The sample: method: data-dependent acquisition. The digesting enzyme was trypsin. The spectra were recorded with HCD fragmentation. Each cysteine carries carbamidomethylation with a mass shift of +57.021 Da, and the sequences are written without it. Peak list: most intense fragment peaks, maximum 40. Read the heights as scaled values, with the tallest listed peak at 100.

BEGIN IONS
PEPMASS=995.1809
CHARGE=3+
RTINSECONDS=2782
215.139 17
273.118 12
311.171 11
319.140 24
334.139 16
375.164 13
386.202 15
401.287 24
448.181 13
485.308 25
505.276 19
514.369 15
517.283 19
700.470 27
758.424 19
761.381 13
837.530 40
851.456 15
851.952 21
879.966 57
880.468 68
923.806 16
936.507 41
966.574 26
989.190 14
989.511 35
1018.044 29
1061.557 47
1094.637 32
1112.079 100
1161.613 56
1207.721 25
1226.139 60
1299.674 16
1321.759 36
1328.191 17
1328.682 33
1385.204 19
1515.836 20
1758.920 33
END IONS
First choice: LTNGFEVTSYIGGEGHNLQEHSVILIR
Confidence: 99%
Mods: none; Formula: C132H207N37O42; Bonds covered: 20 of 26; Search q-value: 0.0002; Precursor neutral mass: 2982.521 Da
Peak labels:
- 215.139: b2
- 273.118: internal-TNG
- 311.171: b3-H2O
- 319.140: internal-NGF
- 334.139: internal-GFE
- 386.202: b4
- 401.287: y3
- 448.181: internal-NGFE
- 514.369: y4
- 700.470: y6
- 758.424: y13^2+
- 761.381: b7
- 837.530: y7
- 851.456: y15^2+
- 851.952: y15^2+ isotope
- 879.966: y16^2+
- 880.468: y16^2+ isotope
- 923.806: y25^3+
- 936.507: y17^2+
- 966.574: y8
- 989.511: parent-NH3^3+
- 1018.044: y18^2+
- 1061.557: y19^2+
- 1094.637: y9
- 1112.079: y20^2+
- 1161.613: y21^2+
- 1207.721: y10
- 1226.139: y22^2+
- 1299.674: y23^2+
- 1321.759: y11
- 1328.191: y24^2+
- 1328.682: y24^2+ isotope
- 1385.204: y25^2+
- 1515.836: y13
- 1758.920: y16